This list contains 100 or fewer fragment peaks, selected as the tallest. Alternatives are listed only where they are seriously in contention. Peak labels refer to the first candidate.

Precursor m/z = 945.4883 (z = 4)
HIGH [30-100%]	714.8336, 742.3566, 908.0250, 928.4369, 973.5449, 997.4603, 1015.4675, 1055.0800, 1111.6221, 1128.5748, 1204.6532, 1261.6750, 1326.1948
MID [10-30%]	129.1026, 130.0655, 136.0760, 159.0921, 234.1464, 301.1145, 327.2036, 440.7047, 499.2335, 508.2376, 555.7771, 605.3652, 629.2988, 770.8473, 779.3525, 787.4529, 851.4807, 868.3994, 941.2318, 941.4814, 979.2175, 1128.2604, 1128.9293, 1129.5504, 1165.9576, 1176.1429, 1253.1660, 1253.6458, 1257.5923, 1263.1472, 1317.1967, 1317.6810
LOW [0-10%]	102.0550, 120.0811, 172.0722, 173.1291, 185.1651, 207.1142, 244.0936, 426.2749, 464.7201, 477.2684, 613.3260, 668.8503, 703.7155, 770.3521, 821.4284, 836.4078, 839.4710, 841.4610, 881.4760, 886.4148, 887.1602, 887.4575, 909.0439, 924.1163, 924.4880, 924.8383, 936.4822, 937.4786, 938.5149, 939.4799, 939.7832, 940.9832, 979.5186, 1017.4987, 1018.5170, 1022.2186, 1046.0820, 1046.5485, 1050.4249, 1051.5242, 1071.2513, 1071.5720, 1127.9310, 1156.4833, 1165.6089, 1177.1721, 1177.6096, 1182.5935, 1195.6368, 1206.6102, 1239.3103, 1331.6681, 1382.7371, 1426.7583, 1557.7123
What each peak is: immonium E 102.0550 | y_1-H2O 129.1026 | immonium Y 136.0760 | immonium W 159.0921 | int(NG) 172.0722 | y_2 234.1464 | int(EN) 244.0936 | int(ENG) 301.1145 | b_7²⁺ 464.7201 | y_4 477.2684 | b_8-H2O²⁺ 499.2335 | b_8²⁺ 508.2376 | b_9-H2O²⁺ 555.7771 | y_5 605.3652 | b_10²⁺ 629.2988 | y_18³⁺ 703.7155 | b_12²⁺ 714.8336 | b_6 742.3566 | b_13-H2O²⁺ 770.3521 | b_13-NH3²⁺ 770.8473 | b_13²⁺ 779.3525 | y_14²⁺ 787.4529 | y_7 821.4284 | y_22³⁺ 841.4610 | y_15²⁺ 851.4807 | y_16²⁺ 908.0250 | b_7 928.4369 | parent-H2O⁴⁺ 940.9832 | parent-NH3⁴⁺ 941.2318 | parent-NH3⁴⁺+i 941.4814 | y_17²⁺ 973.5449 | b_8-H2O 997.4603 | b_8 1015.4675 | y_18-H2O²⁺ 1046.0820 | y_18-NH3²⁺ 1046.5485 | y_18²⁺ 1055.0800 | y_19²⁺ 1111.6221 | y_20²⁺ 1176.1429 | b_30³⁺ 1182.5935 | y_21-H2O²⁺ 1195.6368 | y_21²⁺ 1204.6532 | y_22-NH3²⁺ 1253.1660 | b_10 1257.5923 | y_22²⁺ 1261.6750 | y_23-H2O²⁺ 1317.1967 | y_23-NH3²⁺ 1317.6810 | y_23²⁺ 1326.1948 | y_24²⁺ 1382.7371 | b_13 1557.7123
First choice: RPMDIEWSIENGEIYMLQARPITTLTDKKDSK
P(correct): 99%
Chemical formula: C165H268N44O53S2; Calculated monoisotopic mass: 3777.9070 Da; Cleavages seen: 17 of 31; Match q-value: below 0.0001; Protein match: Phosphoenolpyruvate synthase (ppsA, Q6LY97); Neutral mass: 3777.924 Da; Order not shown by the fragments: R1-E6, A19-L25, T26-D27, K29-D30, S31-K32

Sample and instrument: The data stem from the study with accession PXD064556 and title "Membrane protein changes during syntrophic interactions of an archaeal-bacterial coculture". The study's record names Nitratidesulfovibrio vulgaris str. Hildenborough and Methanococcus maripaludis S2. Experimental condition: treatment: monoculture; material: whole cells; medium: CCMA medium, anaerobic, 37 °C; time: stationary phase. Protease: trypsin. Note that the data were acquired on Orbitrap Exploris 480 with HCD fragmentation.